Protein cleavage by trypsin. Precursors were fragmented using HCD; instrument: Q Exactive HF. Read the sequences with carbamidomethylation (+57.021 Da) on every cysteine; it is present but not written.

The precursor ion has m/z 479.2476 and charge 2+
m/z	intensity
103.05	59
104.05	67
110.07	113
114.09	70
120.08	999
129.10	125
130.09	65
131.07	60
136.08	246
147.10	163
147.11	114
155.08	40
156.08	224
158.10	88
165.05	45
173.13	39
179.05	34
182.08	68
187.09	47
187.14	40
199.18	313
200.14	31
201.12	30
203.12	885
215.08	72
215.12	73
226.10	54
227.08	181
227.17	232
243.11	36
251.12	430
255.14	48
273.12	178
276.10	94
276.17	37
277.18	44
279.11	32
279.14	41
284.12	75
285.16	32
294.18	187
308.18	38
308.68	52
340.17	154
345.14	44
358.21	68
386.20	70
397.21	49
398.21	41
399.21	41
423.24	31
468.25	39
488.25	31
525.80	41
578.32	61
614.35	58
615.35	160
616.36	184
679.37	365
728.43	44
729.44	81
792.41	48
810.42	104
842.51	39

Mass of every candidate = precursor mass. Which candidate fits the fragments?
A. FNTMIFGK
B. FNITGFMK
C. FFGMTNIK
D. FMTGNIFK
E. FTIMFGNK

The answer is D.

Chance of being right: 0.98
Annotated peaks: immonium M = 104.05, immonium F = 120.08, y1-H2O = 129.10, y1-NH3 = 130.09, y1 = 147.11, a2 = 251.12, TGN internal = 273.12, y2-H2O = 276.17, b2 = 279.11, GNI internal = 285.16, y2 = 294.18, TGNI internal = 386.20, y5 = 578.32, y6 = 679.37, y7-H2O = 792.41, y7 = 810.42